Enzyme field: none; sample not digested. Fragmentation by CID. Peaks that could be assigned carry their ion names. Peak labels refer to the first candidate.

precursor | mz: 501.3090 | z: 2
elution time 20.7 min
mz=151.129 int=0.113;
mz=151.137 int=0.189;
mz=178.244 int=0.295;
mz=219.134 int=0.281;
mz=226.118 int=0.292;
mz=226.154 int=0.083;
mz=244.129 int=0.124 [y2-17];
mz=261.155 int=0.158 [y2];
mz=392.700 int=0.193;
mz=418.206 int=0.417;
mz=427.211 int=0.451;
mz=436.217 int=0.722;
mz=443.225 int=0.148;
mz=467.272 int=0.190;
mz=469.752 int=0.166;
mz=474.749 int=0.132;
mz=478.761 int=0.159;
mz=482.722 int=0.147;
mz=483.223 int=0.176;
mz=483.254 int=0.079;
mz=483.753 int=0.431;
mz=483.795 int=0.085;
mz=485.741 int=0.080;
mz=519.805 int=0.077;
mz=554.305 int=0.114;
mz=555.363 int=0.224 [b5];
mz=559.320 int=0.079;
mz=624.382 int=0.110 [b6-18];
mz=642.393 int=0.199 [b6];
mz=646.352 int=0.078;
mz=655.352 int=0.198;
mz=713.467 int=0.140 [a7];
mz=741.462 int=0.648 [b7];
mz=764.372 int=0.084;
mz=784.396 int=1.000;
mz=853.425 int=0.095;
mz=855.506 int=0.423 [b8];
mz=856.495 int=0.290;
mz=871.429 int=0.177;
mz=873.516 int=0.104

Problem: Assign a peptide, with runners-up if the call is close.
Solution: RLATISVNK
P(correct): 0.99
Also possible: n/a
Looks chimeric with: APRAASTESL (2+, m/z 501.76): 219.13 (y2); 467.27 (b5); 554.31 (b6); 655.35 (b7); 784.40 (b8); 871.43 (b9)